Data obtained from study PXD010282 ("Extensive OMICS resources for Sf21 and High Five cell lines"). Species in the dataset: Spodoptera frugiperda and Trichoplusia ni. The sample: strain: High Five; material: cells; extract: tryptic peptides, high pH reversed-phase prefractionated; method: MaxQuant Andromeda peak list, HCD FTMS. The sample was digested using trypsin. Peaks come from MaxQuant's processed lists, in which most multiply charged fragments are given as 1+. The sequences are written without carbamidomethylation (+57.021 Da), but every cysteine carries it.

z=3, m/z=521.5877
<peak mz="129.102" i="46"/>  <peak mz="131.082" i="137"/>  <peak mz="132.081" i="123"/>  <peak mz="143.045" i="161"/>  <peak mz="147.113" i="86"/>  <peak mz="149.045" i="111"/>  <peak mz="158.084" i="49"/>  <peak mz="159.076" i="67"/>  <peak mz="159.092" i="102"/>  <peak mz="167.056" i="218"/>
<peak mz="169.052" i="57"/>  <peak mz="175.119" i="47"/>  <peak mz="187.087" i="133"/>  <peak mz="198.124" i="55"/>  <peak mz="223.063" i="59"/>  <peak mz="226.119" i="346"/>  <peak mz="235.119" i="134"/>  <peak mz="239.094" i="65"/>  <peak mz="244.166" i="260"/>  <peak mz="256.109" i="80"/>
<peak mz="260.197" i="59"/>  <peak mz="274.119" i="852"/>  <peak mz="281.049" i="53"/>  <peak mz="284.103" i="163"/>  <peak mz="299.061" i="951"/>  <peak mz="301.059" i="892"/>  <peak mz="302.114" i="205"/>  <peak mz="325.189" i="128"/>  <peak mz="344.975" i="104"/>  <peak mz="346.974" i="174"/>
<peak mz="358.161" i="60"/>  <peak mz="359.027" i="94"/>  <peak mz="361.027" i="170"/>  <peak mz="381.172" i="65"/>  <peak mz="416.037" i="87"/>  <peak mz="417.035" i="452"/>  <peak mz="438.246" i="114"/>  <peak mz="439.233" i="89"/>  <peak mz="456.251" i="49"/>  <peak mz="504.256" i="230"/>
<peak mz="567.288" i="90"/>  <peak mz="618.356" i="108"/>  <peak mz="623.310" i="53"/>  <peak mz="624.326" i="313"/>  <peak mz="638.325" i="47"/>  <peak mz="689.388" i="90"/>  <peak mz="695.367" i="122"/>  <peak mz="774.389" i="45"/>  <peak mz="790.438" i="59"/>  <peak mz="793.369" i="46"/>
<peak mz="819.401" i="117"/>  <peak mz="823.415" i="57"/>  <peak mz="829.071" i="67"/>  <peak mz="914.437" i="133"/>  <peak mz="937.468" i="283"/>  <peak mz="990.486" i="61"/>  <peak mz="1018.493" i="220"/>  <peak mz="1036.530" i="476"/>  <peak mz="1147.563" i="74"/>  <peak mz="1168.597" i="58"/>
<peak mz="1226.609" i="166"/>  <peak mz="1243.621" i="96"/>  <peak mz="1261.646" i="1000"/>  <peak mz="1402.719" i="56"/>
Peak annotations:
ion	m/z
y1 +K	147.11
y2 +P	244.17
y4 +GH	438.25
y5 +W	624.33
y6 +A	695.37
y7 +Q	823.42
y8 +N	937.47
y9 +V	1036.53
y11 +PQ	1261.65
b2 +DW	302.11
y1-H2O	129.10
y10-NH3	1147.56
b2-H2O	284.10
a2	274.12
int. PQV	325.19
int. PQVN	439.23
int. PQVNQ	567.29
int. PQVNQA	638.33
imm. W	159.09
Call: DWPQVNQAWGHPK
Probability: 0.99
Other possibilities: none
Elemental formula: C72H99N21O19 | Calculated monoisotopic mass: 1561.7426 Da | Error: -0.9 ppm | Bond coverage: 9 of 12 | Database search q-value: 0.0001 | Order not shown by the fragments: D1-W2, P3-Q4, G10-H11